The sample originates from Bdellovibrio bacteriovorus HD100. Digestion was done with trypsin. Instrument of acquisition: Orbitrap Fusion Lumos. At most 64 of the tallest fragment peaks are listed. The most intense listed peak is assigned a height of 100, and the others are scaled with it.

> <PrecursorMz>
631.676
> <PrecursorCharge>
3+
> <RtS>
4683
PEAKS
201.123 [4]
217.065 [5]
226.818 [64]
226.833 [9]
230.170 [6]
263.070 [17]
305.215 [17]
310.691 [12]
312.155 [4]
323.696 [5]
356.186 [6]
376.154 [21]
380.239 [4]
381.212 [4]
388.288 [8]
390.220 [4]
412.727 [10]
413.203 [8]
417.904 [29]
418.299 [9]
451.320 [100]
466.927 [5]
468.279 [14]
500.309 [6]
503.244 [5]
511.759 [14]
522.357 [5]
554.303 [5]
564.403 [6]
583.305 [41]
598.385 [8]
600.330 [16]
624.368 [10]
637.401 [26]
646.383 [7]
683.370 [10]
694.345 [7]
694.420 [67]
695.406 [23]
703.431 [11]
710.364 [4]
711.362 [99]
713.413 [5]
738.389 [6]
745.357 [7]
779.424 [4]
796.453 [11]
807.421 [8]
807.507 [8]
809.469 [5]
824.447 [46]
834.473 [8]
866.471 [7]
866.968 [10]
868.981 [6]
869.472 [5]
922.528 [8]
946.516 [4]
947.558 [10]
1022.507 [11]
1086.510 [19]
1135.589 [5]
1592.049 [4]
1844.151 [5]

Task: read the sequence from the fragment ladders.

In neutral form, the 3+ precursor at m/z 631.676 has a mass of 1892.006 Da.

Beginning at water plus a proton (19.018), read the y ions from the C-terminus:
y1 451.320: +432.302 = K(+304.21)
y2 637.401: +186.081 = W
y3 694.420: +57.019 = G
y4 807.507: +113.087 = L/I
y5 922.528: +115.021 = D
Last y ion to MH+: 970.49 = a gap of unknown composition

The b-ion series, read from the N-terminus, with a start of 1.007 (one proton):
b1 468.279: +467.272 = Y with the terminal +304.21
b2 583.305: +115.026 = D
b3 711.362: +128.057 = Q
b4 824.447: +113.085 = L/I
b6 1086.510: +262.063 = a mass that would fit D + M(+15.99), or M + M

Between the cleavages of b 824.447 and y 922.528, by the precursor mass: 147.05 = M(+15.99)

The peptide assignment is [TMTpro]-YDQLM[Oxidation]DLGWK[TMTpro], for which the calculated mass is 1892.000 Da. Note that the steps do not separate L from I.

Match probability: 99%
Peak annotations: 451.320 (y1), 711.362 (b3), 694.420 (y3), 824.447 (b4), 583.305 (b2), 637.401 (y2), 376.154 (LM[Oxidation]D internal), 1086.510 (b6), 263.070 (M[Oxidation]D internal), 305.215 (cleaved tag), 468.279 (b1), 310.691 (y2-NH3²⁺), 796.453 (a4), 1022.507 (b6-CH4SO), 683.370 (a3), 922.528 (y5), 807.421 (b4-NH3), 807.507 (y4), 1135.589 (b7-CH4SO)